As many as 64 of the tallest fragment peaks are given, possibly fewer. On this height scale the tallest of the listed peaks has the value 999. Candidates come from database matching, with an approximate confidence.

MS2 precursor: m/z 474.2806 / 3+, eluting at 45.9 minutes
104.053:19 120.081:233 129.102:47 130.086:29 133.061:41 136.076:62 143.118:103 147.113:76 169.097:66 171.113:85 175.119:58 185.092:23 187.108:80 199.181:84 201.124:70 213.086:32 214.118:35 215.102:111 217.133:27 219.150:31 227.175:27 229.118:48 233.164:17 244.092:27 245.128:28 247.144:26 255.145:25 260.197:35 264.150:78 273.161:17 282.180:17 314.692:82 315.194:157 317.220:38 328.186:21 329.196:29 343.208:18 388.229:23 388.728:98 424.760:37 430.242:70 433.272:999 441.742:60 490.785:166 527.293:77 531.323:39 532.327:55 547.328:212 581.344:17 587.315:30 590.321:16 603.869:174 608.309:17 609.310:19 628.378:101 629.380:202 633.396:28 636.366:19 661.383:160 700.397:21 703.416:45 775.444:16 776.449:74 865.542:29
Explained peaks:
mz,ion
175.119,y1
329.196,y3
865.542,y8
433.272,y8++
490.785,y9++
547.328,y10++
603.869,y11++
661.383,y12++
215.102,b2
328.186,b3
424.760,y8-NH3++
187.108,a2
143.118,int AV-CO
169.097,int PA
171.113,int AV
185.092,int DP-CO
199.181,int II-CO
201.124,int DI-CO
213.086,int DP
227.175,int II
229.118,int DI
Proposed peptides: {"VDIIDPAVLRPGR": "99%"}
Molecular formula: C63H109N19O18
Monoisotopic mass: 1419.8198 Da
From protein: AAA+ ATPase domain-containing protein (PSYICH_LOCUS7031, A0A9P0CTB0)
Location: 721-733
Species: Psylliodes chrysocephalus
Order taken from the database: P6-R10, P11-G12

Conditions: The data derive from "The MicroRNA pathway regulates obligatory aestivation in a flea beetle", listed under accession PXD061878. Organism of origin: Psylliodes chrysocephalus. Sample conditions: material: whole body, adult females (pool of 4). Protease: trypsin. Spectra were recorded on Q Exactive using HCD fragmentation.